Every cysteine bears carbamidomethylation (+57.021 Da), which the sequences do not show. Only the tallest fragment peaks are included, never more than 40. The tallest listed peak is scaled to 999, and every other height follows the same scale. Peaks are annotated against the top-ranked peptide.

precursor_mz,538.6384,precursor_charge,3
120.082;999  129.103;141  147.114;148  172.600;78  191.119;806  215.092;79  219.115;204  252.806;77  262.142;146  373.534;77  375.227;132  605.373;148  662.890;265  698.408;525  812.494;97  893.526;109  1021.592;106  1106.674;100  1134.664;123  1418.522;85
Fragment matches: 120.082 (imm(F)); 191.119 (a(2)+); 698.408 (y(12)++); 662.890 (y(11)++); 219.115 (b(2)+); 605.373 (y(10)++); 147.114 (y(1)+); 262.142 (y(2)+); 129.103 (y(1)-H2O+); 375.227 (y(3)+); 812.494 (y(7)+)
Best match: AFADQLRPLVQLDK
Posterior probability: 0.99
Mods: none
Molecular formula: C73H120N20O21
Mass error: -0.2 ppm
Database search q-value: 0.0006
Source protein: Mediator of RNA polymerase II transcription subunit 18 (LOC113492523, A0A7E5VBX8)
Residues: 198-211
Taxon: Trichoplusia ni
Precursor neutral mass: 1612.893 Da
Residues the ladder does not order: A1-F2, Q5-R7, P8-Q11

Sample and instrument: The sample was sourced from Trichoplusia ni. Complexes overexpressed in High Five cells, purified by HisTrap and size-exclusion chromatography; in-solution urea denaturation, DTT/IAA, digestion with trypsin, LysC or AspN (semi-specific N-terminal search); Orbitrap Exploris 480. Proteolysis: trypsin. For these measurements the instrument was Orbitrap Exploris 480 and fragmentation was done by HCD.